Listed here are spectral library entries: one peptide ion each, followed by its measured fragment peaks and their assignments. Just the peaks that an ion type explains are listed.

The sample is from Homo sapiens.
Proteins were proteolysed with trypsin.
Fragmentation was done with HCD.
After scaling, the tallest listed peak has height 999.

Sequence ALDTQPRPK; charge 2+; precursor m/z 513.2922
74.061   29 T immonium | 84.081   55 K-17 immonium | 86.097   253 L/I immonium | 88.040   116 D immonium
101.072   42 Q immonium | 129.102   97 y1-18 | 147.113   28 y1 | 157.134   905 a2
185.128   428 b2 | 217.081   110 int DT | 230.114   36 int TQ | 244.166   44 y2
254.160   26 int PR | 300.155   218 b3 | 363.717   52 y6^2+ | 383.191   43 b4-18
401.203   150 b4 | 412.222   39 y7-18^2+ | 421.228   168 y7^2+ | 477.773   126 y8^2+
497.320   999 y4 | 504.288   50 precursor-18^2+ | 625.374   134 y5 | 726.428   263 y6
841.451   872 y7
Confidence: 99%